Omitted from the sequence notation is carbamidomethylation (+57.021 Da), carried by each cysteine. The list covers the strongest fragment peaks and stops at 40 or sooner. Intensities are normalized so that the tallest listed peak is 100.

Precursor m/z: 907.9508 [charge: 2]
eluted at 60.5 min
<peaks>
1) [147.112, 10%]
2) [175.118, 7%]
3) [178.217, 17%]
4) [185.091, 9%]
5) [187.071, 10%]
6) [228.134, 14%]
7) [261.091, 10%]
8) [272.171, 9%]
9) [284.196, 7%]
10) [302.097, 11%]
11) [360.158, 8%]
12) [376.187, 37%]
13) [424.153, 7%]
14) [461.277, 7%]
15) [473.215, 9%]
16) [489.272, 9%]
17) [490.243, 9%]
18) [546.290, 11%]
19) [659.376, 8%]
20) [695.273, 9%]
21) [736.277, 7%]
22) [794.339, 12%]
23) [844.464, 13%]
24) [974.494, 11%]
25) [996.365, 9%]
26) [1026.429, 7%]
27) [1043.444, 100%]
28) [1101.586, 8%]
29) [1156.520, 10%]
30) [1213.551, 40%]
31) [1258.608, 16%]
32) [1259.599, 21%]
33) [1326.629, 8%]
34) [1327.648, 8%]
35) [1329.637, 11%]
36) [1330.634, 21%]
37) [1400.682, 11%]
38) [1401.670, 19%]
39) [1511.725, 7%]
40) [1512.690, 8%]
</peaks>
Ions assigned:
y1+	175.12
y2+	272.17
y3+	490.24
y8+	1043.44
y9+	1156.52
y10+	1213.55
y11+	1326.63
b3+	376.19
b4+	489.27
b6+	659.38
y3-NH3+	473.22
y8-NH3+	1026.43
a4+	461.28
int. LIG	284.20
Sequence: IFDLIGLPPEDDW(diox)PR, 0.90
Modifications: dioxidation on W13
Chemical formula: C84H123N19O26
Precursor error: -0.9 ppm
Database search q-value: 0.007
Order taken from the database: I1-D3, P8-D12

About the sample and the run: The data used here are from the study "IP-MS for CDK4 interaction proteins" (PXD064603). The biological material was derived from Homo sapiens. Conditions of this sample: strain: HEK-293T; material: cells; genotype: Flag-CDK4 overexpression; treatment: anti-Flag immunoprecipitation; time: 48 h after transfection; extract: Flag M2-agarose pull-down, SDS-PAGE. Proteins were cut into peptides with trypsin. How were the spectra acquired? On Orbitrap Fusion Lumos, using HCD.